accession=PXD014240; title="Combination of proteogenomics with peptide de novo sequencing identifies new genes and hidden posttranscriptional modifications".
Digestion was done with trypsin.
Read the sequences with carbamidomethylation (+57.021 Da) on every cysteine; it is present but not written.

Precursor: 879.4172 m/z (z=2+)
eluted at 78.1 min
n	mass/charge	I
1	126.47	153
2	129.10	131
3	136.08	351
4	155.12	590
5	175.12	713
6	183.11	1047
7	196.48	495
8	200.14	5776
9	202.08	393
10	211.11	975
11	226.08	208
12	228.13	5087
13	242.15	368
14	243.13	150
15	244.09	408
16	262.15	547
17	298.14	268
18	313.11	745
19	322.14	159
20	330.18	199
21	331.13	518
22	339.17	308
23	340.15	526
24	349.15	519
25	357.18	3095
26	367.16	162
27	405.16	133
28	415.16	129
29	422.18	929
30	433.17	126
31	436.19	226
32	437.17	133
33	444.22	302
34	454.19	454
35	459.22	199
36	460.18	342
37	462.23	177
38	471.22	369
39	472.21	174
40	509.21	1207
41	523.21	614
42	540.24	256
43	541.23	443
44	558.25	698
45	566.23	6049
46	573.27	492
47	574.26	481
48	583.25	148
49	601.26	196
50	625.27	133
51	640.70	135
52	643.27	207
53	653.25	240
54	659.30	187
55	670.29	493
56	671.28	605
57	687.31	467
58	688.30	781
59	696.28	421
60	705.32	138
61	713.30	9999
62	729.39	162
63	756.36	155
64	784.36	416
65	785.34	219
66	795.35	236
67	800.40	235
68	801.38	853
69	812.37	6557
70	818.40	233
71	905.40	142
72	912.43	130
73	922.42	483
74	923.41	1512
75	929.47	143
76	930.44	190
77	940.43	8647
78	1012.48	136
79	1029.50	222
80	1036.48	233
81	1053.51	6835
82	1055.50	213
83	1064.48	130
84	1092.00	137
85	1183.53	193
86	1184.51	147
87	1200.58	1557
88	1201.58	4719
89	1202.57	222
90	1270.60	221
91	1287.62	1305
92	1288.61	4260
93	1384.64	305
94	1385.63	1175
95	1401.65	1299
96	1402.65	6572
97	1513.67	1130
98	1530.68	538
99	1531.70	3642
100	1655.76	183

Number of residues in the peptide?
15 residues.

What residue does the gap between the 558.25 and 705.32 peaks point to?
Between the peaks lies a gap of 147.07, matching phenylalanine (F), for which the residue mass is 147.07.

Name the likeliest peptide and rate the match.
NLENSFLQVFGSCSR
Confidence in the match: 99%

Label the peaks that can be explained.
175.12,y(1)
200.14,a(2)
202.08,internal NS
211.11,b(2)-NH3
226.08,internal EN-H2O
228.13,b(2)
242.15,internal LQ
243.13,internal LE
244.09,internal EN
262.15,y(2)
339.17,b(3)-H2O
340.15,b(3)-NH3
349.15,internal NSF
357.18,b(3)
405.16,y(3)-NH3
422.18,y(3)
454.19,b(4)-NH3
462.23,internal NSFL
471.22,b(4)
509.21,y(4)
540.24,b(5)-H2O
541.23,b(5)-NH3
558.25,b(5)
566.23,y(5)
687.31,b(6)-H2O
696.28,y(6)-NH3
705.32,b(6)
713.30,y(6)
795.35,y(7)-NH3
800.40,b(7)-H2O
801.38,b(7)-NH3
812.37,y(7)
818.40,b(7)
922.42,y(8)-H2O
923.41,y(8)-NH3
940.43,y(8)
1036.48,y(9)-NH3
1053.51,y(9)
1200.58,y(10)
1270.60,y(11)-NH3
1287.62,y(11)
1384.64,y(12)-NH3
1401.65,y(12)
1513.67,y(13)-NH3